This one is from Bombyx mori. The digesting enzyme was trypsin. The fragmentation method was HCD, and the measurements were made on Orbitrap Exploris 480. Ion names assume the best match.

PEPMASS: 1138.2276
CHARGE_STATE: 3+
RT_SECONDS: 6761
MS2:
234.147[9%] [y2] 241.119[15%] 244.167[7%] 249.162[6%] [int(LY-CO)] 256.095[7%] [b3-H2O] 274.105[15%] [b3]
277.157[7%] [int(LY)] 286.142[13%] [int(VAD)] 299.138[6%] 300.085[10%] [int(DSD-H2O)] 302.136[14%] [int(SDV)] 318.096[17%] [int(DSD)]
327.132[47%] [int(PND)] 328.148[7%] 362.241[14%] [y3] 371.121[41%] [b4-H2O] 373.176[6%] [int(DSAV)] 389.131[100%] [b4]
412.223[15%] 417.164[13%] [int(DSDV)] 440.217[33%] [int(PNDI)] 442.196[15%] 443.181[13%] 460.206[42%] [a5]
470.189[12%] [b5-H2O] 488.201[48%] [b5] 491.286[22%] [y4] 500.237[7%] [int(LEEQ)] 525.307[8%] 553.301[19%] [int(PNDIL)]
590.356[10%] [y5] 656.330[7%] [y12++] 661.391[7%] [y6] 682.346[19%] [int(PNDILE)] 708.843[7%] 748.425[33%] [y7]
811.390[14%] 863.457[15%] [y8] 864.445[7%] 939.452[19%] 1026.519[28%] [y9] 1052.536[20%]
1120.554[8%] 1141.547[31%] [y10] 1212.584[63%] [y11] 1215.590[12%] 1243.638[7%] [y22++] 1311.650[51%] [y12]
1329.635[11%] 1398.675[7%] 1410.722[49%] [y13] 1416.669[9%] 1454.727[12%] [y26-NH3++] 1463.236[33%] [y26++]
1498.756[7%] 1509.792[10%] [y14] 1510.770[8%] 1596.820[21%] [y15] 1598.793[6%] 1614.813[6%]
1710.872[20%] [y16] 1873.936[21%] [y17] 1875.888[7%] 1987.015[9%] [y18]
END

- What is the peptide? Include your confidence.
  ADSDVPNDILEEQLYNSVVVADYDSAVEKSK
Est. probability: 0.90
Could also be: -

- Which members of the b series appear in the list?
  b3, b4 and b5.

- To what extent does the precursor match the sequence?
  Calc. m/z 1138.2141, error +11.8 ppm.

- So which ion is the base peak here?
  The peak at m/z 389.131 belongs to b4, i.e. the first 4 residues (ADSD), charge 1+.